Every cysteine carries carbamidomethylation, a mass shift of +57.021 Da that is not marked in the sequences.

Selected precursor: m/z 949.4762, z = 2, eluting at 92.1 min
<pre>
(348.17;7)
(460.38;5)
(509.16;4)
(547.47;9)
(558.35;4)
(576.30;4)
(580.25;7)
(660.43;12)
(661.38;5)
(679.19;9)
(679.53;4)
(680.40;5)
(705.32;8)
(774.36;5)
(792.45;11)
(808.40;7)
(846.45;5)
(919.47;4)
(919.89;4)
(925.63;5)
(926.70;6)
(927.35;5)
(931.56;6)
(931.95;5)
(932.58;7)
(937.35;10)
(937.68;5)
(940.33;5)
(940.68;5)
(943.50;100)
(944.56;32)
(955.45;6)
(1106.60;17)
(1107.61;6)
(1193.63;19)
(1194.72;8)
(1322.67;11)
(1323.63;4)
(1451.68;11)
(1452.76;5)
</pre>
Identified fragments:
* 460.38 = y_4
* 547.47 = y_5
* 660.43 = y_6
* 846.45 = y_8
* 943.50 = y_9
* 1106.60 = y_10
* 1193.63 = y_11
* 1322.67 = y_12
* 1451.68 = y_13
* 348.17 = b_3
* 576.30 = b_5
* 705.32 = b_6
* 792.45 = b_7
* 955.45 = b_8
* 925.63 = y_9-H2O
* 558.35 = b_5-H2O
* 774.36 = b_7-H2O
* 937.35 = b_8-H2O
* 940.68 = prec-H2O++
* 661.38 = y_6 iso1
* 944.56 = y_9 iso1
* 1107.61 = y_10 iso1
* 1194.72 = y_11 iso1
* 1452.76 = y_13 iso1
Peptide: LYAVEESYPGELSTIAR, probability 0.99
Modifications: none
Theoretical neutral mass: 1896.9469 Da
Explained intensity: 78%
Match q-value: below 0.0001
Protein: diphosphomevalonate decarboxylase (AB1Y20_012503, A0AB34IIL6)
Residues: 222-238
Residues the ladder does not order: L1-A3, G10-E11, T14-R17

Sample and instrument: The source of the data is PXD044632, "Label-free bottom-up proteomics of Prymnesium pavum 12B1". This one is from Prymnesium parvum. Experimental condition: strain: 12B1; material: lyophilized cell pellet; extract: tryptic peptides (urea/SDS lysate). Proteins were digested with trypsin. The fragmentation method was CID, and the measurements were made on Orbitrap Fusion. Fragment tolerance: 0.5 m/z.